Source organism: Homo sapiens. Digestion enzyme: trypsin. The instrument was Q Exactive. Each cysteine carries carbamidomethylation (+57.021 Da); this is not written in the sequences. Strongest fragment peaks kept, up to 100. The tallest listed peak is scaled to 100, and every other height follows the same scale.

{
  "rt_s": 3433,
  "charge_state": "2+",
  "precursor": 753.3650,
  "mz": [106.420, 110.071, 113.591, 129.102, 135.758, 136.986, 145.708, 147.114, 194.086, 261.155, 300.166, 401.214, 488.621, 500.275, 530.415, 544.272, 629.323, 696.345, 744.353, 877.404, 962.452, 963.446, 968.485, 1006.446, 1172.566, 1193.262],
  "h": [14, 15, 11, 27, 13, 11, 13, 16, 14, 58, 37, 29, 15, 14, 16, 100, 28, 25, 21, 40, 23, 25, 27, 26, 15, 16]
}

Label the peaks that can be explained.
147.114 [y1], 261.155 [y2], 544.272 [y5], 877.404 [y8], 1006.446 [y9], 300.166 [b2], 401.214 [b3], 629.323 [b5], 962.452 [b8], 129.102 [y1-18], 744.353 [prec-18^2+]

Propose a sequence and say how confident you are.
K(gg)GTVEGFEPADNK (very high)

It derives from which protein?
Signal recognition particle 14 kDa protein (SRP14, P37108), residues 43 to 55.